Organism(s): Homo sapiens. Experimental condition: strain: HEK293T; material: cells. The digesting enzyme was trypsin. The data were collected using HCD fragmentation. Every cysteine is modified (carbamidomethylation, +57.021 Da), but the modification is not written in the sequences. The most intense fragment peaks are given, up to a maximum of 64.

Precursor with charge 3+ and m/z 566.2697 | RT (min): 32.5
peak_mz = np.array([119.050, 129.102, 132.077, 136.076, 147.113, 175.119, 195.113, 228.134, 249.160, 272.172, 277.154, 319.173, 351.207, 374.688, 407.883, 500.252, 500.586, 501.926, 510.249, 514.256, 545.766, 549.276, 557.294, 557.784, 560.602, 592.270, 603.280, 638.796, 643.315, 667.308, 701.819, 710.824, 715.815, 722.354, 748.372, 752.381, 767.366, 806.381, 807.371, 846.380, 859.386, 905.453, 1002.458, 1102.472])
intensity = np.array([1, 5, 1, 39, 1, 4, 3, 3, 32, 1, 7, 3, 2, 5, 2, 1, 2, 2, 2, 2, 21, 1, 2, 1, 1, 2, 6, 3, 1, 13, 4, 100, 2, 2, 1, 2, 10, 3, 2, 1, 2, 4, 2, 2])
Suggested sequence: YLSGADAGVDRGSESGR [0.99]
Formula: C68H109N23O28
Matched intensity: 84%
From protein: BUD13 homolog (BUD13, Q9BRD0)
Position in protein: 16-32
Protein's organism: Homo sapiens
Measured neutral mass: 1695.787 Da
Assigned peaks: y1 +R (175.119) | y3 +SG (319.173) | y6 +GSE (592.270) | y7 +R (748.372) | y7++ (374.688) | y10++ +GVD (510.249) | y11++ +A (545.766) | y12++ +D (603.280) | y13++ +A (638.796) | y14++ +G (667.308) | y15++ +S (710.824) | y16++ +L (767.366) | b2 +YL (277.154) | y10-NH3 (1002.458) | y15-H2O++ (701.819) | a2 (249.160) | AGV internal (228.134) | Imm-Y (136.076)